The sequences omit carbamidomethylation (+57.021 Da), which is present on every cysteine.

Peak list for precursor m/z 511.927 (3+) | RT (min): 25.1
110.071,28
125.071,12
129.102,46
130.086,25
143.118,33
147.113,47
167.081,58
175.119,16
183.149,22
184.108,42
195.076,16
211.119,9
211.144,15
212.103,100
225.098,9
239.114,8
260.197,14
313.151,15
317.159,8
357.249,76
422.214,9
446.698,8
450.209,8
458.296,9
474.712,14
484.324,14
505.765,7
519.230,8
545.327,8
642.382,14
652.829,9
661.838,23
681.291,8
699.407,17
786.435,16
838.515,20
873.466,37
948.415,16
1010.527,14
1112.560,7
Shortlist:
* PNPNTHSSGPSTPLK (99%)
PTMs: none
Share of listed intensity explained: 74%
Bonds covered: 11 of 14
Protein match: C2 domain-containing protein 5 (C2CD5, Q86YS7)
Position in protein: 274-288
Taxon: Homo sapiens
Measured neutral mass: 1532.759 Da
Residues whose order the peaks leave open: P1-N2, P3-T5
Fragment annotation: 147.11 (y1); 260.20 (y2); 357.25 (y3); 458.30 (y4); 545.33 (y5); 642.38 (y6); 699.41 (y7); 786.44 (y8); 873.47 (y9); 1010.53 (y10); 505.77 (y10++); 661.84 (y13++); 212.10 (b2); 446.70 (b9++); 129.10 (y1-H2O); 130.09 (y1-NH3); 652.83 (y13-H2O++); 195.08 (b2-NH3); 184.11 (a2); 183.15 (int PL-CO); 211.12 (int TH-CO); 211.14 (int PL); 225.10 (int HS); 239.11 (int TH); 313.15 (int PNT); 450.21 (int PNTH); 110.07 (immonium H)

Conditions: The material is from Homo sapiens. Recorded for this sample: clinical group: histologically normal; time: adult; material: B cells; extract: basic reversed-phase peptide fractionation; method: basic reversed-phase fractionation, LTQ Orbitrap Elite; fraction: 24. Which fragmentation method? HCD.